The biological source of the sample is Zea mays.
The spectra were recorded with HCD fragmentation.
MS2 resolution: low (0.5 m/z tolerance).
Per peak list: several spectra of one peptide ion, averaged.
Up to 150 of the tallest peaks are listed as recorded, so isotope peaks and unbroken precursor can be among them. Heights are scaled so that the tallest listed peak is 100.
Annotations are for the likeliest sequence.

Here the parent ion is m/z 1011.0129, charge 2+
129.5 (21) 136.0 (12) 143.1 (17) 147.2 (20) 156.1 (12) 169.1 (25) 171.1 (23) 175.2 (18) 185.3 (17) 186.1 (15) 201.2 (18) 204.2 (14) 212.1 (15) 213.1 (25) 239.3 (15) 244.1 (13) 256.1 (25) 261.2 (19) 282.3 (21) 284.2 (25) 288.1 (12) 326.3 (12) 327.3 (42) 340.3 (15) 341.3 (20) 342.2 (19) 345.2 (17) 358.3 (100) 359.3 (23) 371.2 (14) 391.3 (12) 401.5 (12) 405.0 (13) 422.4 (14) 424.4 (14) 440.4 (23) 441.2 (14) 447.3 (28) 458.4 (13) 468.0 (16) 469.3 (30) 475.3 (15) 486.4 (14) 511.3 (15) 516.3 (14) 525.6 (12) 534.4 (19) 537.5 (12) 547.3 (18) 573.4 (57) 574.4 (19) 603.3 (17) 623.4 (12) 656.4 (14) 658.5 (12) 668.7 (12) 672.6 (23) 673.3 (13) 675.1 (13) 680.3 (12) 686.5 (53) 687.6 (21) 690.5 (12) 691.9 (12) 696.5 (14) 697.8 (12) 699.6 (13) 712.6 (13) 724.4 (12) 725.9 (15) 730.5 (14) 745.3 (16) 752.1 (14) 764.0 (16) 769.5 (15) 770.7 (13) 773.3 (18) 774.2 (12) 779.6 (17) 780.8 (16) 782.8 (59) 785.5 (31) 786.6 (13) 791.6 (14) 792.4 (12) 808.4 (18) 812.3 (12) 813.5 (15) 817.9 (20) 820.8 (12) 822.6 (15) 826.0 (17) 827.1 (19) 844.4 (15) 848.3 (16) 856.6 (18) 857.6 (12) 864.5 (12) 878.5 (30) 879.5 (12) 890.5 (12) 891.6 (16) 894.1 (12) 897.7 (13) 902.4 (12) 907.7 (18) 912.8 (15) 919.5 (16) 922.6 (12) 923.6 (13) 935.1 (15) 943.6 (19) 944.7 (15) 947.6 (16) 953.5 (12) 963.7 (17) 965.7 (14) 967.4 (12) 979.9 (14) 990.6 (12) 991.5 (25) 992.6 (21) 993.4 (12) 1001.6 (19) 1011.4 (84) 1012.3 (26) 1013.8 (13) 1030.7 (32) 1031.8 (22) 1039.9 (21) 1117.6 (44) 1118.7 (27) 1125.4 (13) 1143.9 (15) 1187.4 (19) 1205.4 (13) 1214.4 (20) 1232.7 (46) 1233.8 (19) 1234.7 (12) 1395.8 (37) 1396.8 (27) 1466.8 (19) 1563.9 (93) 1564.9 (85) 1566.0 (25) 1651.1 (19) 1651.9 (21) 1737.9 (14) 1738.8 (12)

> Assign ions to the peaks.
{"147.2": "y1 +K", "261.2": "y2 +N", "358.3": "y3 +P", "486.4": "y4 +Q", "573.4": "y5 +S", "686.5": "y6 +I", "785.5": "y7 +V", "856.6": "y8 +A", "943.6": "y9 +S", "1030.7": "y10 +S", "1117.6": "y11 +S", "1232.7": "y12 +D", "1395.8": "y13 +Y", "1466.8": "y14 +A", "1563.9": "y15 +P", "782.8": "y15^2", "826.0": "y16^2 +S", "1737.9": "y17 +S", "171.1": "b2 +GL", "284.2": "b3 +I", "371.2": "b4 +S", "458.4": "b5 +S", "991.5": "b10", "340.3": "y3-H2O", "469.3": "y4-NH3", "440.4": "b5-H2O", "537.5": "b6-H2O", "143.1": "a2", "136.0": "immonium Y", "359.3": "y3 M+1", "574.4": "y5 M+1", "687.6": "y6 M+1", "786.6": "y7 M+1", "857.6": "y8 M+1", "1031.8": "y10 M+1", "1118.7": "y11 M+1", "1233.8": "y12 M+1", "1396.8": "y13 M+1", "1564.9": "y15 M+1", "1738.8": "y17 M+1"}

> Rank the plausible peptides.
{"GLISSPAYDSSSAVISQPNK": "high, 99%"}

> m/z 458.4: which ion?
At m/z 458.4 the ion is b5, which denotes the first 5 residues (GLISS), charge 1+.

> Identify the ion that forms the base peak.
m/z 358.3 = y3; the last 3 residues (PNK), charge 1+.

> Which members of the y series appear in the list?
y1, y2, y3, y4, y5, y6, y7, y8, y9, y10, y11, y12, y13, y14, y15, y16 and y17.

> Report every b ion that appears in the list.
b2, b3, b4, b5 and b10.